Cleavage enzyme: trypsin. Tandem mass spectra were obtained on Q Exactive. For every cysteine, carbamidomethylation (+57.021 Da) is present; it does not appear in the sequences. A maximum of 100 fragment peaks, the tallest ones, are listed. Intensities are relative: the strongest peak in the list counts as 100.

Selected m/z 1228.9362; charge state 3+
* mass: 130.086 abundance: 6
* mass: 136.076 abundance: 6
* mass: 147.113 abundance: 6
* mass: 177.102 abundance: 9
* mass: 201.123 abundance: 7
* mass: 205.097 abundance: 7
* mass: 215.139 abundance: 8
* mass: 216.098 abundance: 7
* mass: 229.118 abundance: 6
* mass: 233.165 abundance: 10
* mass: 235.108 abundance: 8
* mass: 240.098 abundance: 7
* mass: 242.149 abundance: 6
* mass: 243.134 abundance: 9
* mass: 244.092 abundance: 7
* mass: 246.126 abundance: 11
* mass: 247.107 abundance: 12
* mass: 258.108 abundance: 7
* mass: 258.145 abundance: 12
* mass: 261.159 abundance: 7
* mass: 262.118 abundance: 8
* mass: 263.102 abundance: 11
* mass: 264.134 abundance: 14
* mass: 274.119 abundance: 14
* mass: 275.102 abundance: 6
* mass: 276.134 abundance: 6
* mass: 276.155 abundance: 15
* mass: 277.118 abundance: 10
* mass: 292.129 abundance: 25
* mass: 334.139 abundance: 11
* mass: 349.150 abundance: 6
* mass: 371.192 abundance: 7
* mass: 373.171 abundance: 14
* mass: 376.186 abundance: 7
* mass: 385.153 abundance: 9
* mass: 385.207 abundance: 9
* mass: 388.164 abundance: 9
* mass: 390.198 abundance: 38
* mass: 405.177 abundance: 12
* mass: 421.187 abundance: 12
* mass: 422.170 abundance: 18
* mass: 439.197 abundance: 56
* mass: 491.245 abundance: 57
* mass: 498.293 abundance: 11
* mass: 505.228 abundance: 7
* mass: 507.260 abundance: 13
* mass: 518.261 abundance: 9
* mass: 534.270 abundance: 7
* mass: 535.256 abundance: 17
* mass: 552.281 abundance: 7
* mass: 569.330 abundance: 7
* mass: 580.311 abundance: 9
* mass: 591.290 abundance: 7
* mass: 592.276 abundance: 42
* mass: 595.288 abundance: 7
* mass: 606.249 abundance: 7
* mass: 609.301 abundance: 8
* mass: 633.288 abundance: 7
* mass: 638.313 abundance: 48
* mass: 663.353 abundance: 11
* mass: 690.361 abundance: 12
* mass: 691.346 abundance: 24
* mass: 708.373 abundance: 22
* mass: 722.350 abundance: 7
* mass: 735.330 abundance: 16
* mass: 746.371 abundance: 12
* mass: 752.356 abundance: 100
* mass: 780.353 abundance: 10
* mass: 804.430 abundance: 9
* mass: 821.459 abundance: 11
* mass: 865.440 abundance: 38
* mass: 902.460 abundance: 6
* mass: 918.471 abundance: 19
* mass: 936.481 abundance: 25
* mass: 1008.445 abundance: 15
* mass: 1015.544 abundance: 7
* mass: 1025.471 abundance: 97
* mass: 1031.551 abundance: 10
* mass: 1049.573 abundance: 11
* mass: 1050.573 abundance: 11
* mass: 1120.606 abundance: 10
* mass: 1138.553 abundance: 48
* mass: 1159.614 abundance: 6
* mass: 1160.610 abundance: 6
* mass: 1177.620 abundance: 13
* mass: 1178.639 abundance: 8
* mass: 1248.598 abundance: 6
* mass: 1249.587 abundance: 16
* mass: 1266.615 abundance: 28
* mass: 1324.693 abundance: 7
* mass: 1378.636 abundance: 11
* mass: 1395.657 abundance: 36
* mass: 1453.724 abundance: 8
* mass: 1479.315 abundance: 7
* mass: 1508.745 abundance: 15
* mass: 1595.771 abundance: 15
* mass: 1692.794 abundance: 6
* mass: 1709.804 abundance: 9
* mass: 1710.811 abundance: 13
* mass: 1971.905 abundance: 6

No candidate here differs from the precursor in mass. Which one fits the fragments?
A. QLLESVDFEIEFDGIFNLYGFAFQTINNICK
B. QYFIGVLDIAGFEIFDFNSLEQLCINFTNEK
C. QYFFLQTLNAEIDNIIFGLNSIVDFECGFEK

The answer is B. How many b and y ions match? 3 for A, 28 for B and 4 for C.

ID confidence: very strong
Peak assignments:
m/z 752.356: y6
m/z 1025.471: y8
m/z 491.245: y4
m/z 439.197: b3
m/z 638.313: y5
m/z 1138.553: y9
m/z 592.276: b5-17
m/z 865.440: y7
m/z 390.198: y3
m/z 1395.657: y11
m/z 1266.615: y10
m/z 292.129: b2
m/z 936.481: b8
m/z 691.346: b6-17
m/z 708.373: b6
m/z 918.471: b8-18
m/z 422.170: b3-17
m/z 535.256: b4-17
m/z 735.330: y6-17
m/z 1249.587: y10-17
m/z 1595.771: y13
m/z 1508.745: y12
m/z 276.155: y2
m/z 1008.445: y8-17
m/z 264.134: a2
m/z 274.119: b2-18
m/z 373.171: y3-17
m/z 1177.620: b11
m/z 1710.811: y14 M+1
m/z 258.145: y2-18
m/z 405.177: int AGFE
m/z 690.361: b6-18
m/z 421.187: b3-18
m/z 1378.636: y11-17
m/z 1050.573: b9 M+1
m/z 1049.573: b9
m/z 246.126: y4^2
m/z 821.459: b7
m/z 263.102: int FD
m/z 334.139: int GFE
m/z 1120.606: b10
m/z 233.165: int FI-28
m/z 1031.551: b9-18
m/z 277.118: int FE
m/z 385.207: int GVLD
m/z 1709.804: y14
m/z 804.430: b7-17
m/z 243.134: int EI
m/z 177.102: int GF-28
m/z 388.164: int CIN
m/z 1453.724: b13
m/z 262.118: int FN
m/z 235.108: int FD-28
m/z 215.139: int EI-28
m/z 609.301: b5
m/z 240.098: int EQ-18
m/z 534.270: b4-18
m/z 591.290: b5-18
m/z 1324.693: b12
m/z 201.123: int SL
m/z 244.092: int NE
m/z 261.159: int FI
m/z 552.281: b4
m/z 205.097: int GF
m/z 371.192: int LEQ
m/z 505.228: int EIFD
m/z 376.186: int IFD
m/z 258.108: int EQ
m/z 216.098: int TN
m/z 1160.610: b11-18 M+1
m/z 130.086: y1-17
m/z 242.149: int QL
m/z 136.076: imm. Y
m/z 349.150: int FNS
m/z 1692.794: y14-17
m/z 147.113: y1
m/z 275.102: b2-17
m/z 229.118: int LD
m/z 276.134: int AGF
m/z 1159.614: b11-18
m/z 1971.905: y16
m/z 1248.598: y10-18